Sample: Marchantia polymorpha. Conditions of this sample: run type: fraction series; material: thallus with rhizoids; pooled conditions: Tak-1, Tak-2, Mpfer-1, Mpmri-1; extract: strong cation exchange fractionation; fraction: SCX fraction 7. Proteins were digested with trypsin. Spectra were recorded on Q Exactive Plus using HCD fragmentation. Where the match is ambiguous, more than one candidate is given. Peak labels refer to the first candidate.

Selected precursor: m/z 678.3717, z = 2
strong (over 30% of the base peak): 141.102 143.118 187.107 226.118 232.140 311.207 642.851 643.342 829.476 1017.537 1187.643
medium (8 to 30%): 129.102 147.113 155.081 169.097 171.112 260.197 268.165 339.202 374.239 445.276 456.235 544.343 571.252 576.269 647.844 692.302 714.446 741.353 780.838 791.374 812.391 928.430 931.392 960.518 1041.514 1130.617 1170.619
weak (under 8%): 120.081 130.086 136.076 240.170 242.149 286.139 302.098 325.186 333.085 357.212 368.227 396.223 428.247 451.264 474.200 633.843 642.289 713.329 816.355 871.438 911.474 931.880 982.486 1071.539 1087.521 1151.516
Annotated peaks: 129.10: y1-H2O, 130.09: y1-NH3, 141.10: a2, 143.12: int(GL-CO), 147.11: y1, 155.08: int(PG), 169.10: b2, 171.11: int(GL), 226.12: b3, 260.20: y2, 268.17: int(PGL), 286.14: int(N(+0.98)AV), 311.21: a4, 325.19: int(PGLG), 339.20: b4, 357.21: y3-NH3, 368.23: a5, 374.24: y3, 396.22: b5, 428.25: y4-NH3, 445.28: y4, 544.34: y5, 571.25: int(PGLGMN(+0.98)), 642.29: b7, 642.85: y13++, 713.33: b8, 714.45: y7, 812.39: b9, 829.48: y8, 960.52: y9, 1017.54: y10, 1130.62: y11, 1170.62: y12-NH3, 1187.64: y12
Possible sequences:
* APGLGMN(+0.98)AVVANLK (0.99)
Modifications: deamidation on N7; Formula: C59H102N16O18S; Mass error: +0.7 ppm; Intensity explained: 73%; Bonds covered: 13 of 13; Protein: Glycine cleavage system P protein (AXG93_1062s1130, A0A176W5Y8); Location: 261-274; Measured neutral mass: 1354.729 Da